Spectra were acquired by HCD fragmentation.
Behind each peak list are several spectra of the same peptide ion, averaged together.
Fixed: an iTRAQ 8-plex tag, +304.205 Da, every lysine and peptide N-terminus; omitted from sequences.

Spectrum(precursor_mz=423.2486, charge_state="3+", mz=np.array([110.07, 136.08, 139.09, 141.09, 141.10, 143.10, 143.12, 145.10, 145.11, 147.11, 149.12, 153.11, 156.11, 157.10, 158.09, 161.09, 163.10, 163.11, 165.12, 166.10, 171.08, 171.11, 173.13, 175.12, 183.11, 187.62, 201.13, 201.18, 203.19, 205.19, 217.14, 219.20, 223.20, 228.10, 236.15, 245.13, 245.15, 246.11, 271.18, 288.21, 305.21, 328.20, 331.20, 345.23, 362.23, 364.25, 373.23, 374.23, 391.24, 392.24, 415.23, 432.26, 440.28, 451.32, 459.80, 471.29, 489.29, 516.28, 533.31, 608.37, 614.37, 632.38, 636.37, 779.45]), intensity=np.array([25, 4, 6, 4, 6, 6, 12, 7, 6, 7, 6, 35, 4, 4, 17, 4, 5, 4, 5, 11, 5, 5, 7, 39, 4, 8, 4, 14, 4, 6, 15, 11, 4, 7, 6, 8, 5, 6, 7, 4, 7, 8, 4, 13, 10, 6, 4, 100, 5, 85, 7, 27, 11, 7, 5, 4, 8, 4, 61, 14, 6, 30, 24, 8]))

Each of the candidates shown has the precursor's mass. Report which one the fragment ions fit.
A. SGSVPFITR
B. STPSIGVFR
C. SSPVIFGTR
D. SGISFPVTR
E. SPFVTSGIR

It's E: SPFVTSGIR. Matches (b and y ions) = 2 for A, 2 for B, 2 for C, 2 for D and 9 for E.

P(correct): 99%
Fragment ions: 175.12 [y1]; 288.21 [y2]; 345.23 [y3]; 432.26 [y4]; 533.31 [y5]; 632.38 [y6]; 779.45 [y7]; 392.24 [b1]; 636.37 [b3]; 158.09 [y1-NH3]; 271.18 [y2-NH3]; 328.20 [y3-NH3]; 415.23 [y4-NH3]; 516.28 [y5-NH3]; 614.37 [y6-H2O]; 364.25 [a1]; 608.37 [a3]; 143.12 [int. GI-CO]; 171.11 [int. GI]; 173.13 [int. VT-CO]; 183.11 [int. VT-H2O]; 201.13 [int. VT]; 217.14 [int. PF-CO]; 228.10 [int. TSG-H2O]; 245.13 [int. PF]; 246.11 [int. TSG]; 305.21 [whole tag]